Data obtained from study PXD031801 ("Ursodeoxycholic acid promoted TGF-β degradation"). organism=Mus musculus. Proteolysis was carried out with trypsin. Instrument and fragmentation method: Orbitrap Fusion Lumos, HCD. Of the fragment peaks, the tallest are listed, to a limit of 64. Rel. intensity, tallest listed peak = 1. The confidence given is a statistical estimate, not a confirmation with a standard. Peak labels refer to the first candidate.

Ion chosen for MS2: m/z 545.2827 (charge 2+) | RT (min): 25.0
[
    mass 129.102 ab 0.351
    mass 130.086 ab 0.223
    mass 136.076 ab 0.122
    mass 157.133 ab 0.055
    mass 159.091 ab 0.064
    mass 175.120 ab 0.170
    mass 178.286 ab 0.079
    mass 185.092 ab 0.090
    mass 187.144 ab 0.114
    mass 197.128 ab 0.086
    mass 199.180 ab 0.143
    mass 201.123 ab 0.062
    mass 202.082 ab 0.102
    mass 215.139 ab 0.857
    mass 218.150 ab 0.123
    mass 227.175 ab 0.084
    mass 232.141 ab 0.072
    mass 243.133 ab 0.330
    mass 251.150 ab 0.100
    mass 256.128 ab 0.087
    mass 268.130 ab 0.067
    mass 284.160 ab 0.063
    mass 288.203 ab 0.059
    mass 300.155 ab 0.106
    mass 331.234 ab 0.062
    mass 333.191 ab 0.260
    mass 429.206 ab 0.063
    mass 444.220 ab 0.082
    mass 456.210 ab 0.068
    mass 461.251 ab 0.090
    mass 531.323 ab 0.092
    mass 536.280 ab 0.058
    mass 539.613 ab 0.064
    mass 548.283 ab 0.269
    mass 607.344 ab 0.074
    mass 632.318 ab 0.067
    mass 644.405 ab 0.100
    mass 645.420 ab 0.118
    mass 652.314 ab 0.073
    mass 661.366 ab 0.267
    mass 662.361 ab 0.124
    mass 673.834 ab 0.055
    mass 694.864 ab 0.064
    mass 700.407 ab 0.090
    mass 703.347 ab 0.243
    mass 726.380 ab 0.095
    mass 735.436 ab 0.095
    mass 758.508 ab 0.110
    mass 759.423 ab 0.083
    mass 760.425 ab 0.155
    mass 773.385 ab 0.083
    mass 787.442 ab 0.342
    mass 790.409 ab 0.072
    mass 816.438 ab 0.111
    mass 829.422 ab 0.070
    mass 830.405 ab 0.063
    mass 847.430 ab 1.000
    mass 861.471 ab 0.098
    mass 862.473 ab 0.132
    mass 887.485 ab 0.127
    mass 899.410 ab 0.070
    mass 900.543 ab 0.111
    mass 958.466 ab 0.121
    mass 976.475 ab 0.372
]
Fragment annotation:
129.102	y1-H2O
130.086	y1-NH3
159.091	immonium W
201.123	internal LS
215.139	a2
243.133	b2
300.155	b3
333.191	y2
444.220	y3-NH3
461.251	y3
536.280	parent-H2O++
548.283	y4
661.366	y5
773.385	y6-NH3
790.409	y6
829.422	y7-H2O
830.405	y7-NH3
847.430	y7
958.466	y8-H2O
976.475	y8
First choice: LEGELSQWK (99%)
Modifications: none; Precursor error: +0.6 ppm; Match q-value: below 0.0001; Taxon: Mus musculus; Observed mass: 1088.551 Da; Order taken from the database: W8-K9